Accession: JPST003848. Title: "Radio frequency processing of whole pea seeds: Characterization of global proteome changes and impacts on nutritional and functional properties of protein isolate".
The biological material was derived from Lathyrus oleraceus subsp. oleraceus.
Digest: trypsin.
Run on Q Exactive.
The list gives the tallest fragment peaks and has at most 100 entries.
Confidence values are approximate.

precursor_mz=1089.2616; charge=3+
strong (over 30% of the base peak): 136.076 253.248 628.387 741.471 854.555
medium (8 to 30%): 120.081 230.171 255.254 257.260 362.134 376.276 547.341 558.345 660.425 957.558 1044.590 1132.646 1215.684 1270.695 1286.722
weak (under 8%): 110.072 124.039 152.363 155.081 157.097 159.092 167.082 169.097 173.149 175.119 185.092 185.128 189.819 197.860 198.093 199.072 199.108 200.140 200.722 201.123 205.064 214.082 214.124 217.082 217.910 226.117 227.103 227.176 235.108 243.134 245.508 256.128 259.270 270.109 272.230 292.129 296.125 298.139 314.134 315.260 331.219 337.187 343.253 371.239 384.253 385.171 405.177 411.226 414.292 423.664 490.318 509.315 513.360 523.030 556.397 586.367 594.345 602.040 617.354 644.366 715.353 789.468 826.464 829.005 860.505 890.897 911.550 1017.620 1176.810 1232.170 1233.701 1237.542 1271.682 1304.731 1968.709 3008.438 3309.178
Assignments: 120.081 Imm-F | 136.076 Imm-Y | 157.097 int. SP-CO | 167.082 int. SP-H2O | 169.097 int. PA | 185.092 int. SP | 185.128 int. AL | 199.072 int. DT-H2O | 199.108 int. PE-CO | 201.123 int. IS | 217.082 int. DT | 227.103 int. PE | 227.176 int. LL | 230.171 cleaved tag | 235.108 int. FS | 243.134 int. EL | 256.128 int. SPA | 292.129 int. SGF | 296.125 int. SPE-H2O | 298.139 int. PAE | 314.134 int. SPE | 315.260 a1 | 343.253 b1 | 376.276 y1 | 385.171 int. ESPA | 411.226 int. PAEL | 414.292 b2 | 490.318 y2 | 513.360 b3 | 547.341 y3 | 628.387 b4 | 660.425 y4 | 741.471 b5 | 789.468 y5 | 854.555 b6 | 860.505 y6 | 957.558 y7 | 1017.620 b7 | 1044.590 y8 | 1132.646 b8 | 1215.684 b9-H2O | 1233.701 b9 | 1270.695 y10 | 1286.722 b10-H2O | 1304.731 b10
Call: (tmt)-IAVDLLYDTALISSGFSPESPAELGNK(tmt)
P(correct): 99%
Runners-up: none
Molecular formula: C142[13C]8H239N31[15N]2O47
Theoretical neutral mass: 3264.7535 Da
Neutral mass: 3264.763 Da